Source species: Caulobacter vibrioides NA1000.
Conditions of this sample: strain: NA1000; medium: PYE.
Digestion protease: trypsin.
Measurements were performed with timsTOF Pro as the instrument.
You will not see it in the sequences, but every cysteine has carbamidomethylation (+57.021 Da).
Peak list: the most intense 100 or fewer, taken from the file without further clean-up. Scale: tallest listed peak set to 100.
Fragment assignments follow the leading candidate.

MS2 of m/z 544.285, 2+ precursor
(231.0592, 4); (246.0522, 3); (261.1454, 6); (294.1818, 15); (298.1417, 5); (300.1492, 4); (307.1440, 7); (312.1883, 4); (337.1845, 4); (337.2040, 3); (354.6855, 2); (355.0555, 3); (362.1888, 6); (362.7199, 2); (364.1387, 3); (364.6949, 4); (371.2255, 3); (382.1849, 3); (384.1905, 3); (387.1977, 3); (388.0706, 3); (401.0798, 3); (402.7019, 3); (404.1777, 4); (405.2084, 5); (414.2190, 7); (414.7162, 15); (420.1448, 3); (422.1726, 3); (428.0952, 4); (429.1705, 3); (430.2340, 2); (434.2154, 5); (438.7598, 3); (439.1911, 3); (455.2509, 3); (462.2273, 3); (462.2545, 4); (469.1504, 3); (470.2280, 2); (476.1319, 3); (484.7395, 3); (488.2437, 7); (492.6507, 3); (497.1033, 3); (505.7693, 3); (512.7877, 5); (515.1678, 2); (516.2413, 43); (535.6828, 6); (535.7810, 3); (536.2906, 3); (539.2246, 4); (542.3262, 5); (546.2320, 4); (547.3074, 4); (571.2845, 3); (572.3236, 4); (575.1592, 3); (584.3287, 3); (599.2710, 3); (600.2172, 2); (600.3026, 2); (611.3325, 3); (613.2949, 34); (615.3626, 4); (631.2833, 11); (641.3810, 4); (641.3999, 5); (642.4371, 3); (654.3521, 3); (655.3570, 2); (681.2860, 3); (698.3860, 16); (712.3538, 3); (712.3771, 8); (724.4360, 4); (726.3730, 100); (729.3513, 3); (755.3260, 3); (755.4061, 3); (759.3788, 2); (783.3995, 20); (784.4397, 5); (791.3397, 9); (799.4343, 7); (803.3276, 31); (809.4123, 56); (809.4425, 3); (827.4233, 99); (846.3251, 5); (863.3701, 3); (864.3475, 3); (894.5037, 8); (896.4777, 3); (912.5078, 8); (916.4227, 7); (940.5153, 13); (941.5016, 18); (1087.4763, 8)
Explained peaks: y2 +LE 261.15, y3 +T 362.19, y5 +PI 572.32, b3 +RTE 387.20, b4 +E 516.24, b5 +P 613.29, b6 +I 726.37, b7 +T 827.42, b7^2 414.22, b8 +L 940.52, b5-H2O^2 298.14, b6-H2O^2 354.69, b7-H2O 809.41, b7-H2O^2 405.21, b8-NH3^2 462.25, a4 488.24, a6 698.39, a7 799.43, a8 912.51, prec-NH3^2 535.78
Leading candidate: RTEEPITLE
Reliability: very strong
Modified residues: none
Calculated mass: 1086.5557 Da
Explained intensity: 53%
Organism: Caulobacter vibrioides